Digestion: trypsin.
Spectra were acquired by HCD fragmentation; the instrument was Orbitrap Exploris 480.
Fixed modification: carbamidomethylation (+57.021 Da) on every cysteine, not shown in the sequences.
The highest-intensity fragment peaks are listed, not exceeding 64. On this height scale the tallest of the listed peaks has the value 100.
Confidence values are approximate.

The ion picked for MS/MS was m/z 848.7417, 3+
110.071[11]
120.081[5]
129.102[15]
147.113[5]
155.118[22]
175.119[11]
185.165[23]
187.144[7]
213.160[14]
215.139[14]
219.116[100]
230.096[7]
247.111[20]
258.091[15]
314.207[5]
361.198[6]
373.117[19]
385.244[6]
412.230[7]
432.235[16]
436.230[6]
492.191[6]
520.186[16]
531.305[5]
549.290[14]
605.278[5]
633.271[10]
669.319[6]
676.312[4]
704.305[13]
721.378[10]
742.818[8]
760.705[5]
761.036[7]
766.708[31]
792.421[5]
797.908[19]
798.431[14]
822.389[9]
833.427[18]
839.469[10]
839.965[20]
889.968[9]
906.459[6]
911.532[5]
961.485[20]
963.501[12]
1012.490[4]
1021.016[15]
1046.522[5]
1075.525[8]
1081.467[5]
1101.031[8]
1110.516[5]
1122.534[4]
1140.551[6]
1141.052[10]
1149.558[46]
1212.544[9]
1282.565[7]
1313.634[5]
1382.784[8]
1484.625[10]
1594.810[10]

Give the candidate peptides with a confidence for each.
M[Oxidation]VPCDFIAPAITHNPLSDHHQK [very strong, 99%]

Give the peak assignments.
219.116: a(2); 1149.558: y(20)²⁺; 766.708: y(20)³⁺; 247.111: b(2); 961.485: y(8); 373.117: internal PCD; 797.908: y(14)²⁺; 833.427: y(15)²⁺; 520.186: internal PCDF; 258.091: internal PC; 1021.016: y(18)²⁺; 129.102: y(1)-H2O; 549.290: y(4); 215.139: internal IT; 704.305: internal PCDFIA; 963.501: y(17)²⁺; 110.071: immonium H; 633.271: internal PCDFI; 1594.810: y(14); 1141.052: y(20)-NH3²⁺; 889.968: y(16)²⁺; 1075.525: y(9); 1101.031: y(19)²⁺; 230.096: internal PC-CO; 412.230: y(3); 187.144: internal IT-CO; 1140.551: y(20)-H2O²⁺; 1313.634: y(11); 120.081: immonium F; 147.113: y(1)